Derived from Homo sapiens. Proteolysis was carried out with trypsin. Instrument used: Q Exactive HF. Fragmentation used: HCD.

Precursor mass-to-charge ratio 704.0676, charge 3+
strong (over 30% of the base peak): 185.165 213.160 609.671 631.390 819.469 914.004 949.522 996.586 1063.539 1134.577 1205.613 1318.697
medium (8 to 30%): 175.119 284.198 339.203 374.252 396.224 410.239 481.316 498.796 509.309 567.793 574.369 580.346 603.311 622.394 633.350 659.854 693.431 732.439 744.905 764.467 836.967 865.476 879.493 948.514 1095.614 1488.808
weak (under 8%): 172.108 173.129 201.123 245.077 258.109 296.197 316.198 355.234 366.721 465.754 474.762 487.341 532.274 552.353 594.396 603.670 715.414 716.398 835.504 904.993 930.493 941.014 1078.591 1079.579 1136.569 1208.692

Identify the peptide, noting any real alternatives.
IVAPGK[Propionyl]GILAADESTGSIAKR
Certainty: 90%

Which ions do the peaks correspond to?
int SI-CO (173.129); y1 (175.119); a2 (185.165); int SI (201.123); b2 (213.160); int DE (245.077); int AAD (258.109); b3 (284.198); y6++ (316.198); int PGK[Propionyl] (339.203); int K[Propionyl]GI (355.234); y7++ (366.721); y3 (374.252); int PGK[Propionyl]G (396.224); y8++ (410.239); y9-H2O++ (465.754); y9++ (474.762); y4 (487.341); int PGK[Propionyl]GI (509.309); y10++ (532.274); y11++ (567.793); y5 (574.369); a6 (594.396); y12++ (603.311); y18+++ (609.671); b6 (622.394); y6 (631.390); y19+++ (633.350); y13++ (659.854); y7-NH3 (715.414); y14++ (716.398); y7 (732.439); y15++ (744.905); y8 (819.469); y16++ (836.967); y17++ (865.476); y18-H2O++ (904.993); y18++ (914.004); y19-NH3++ (941.014); y9 (948.514); y19++ (949.522); y10 (1063.539); y11 (1134.577); y12 (1205.613); y13 (1318.697); y15 (1488.808)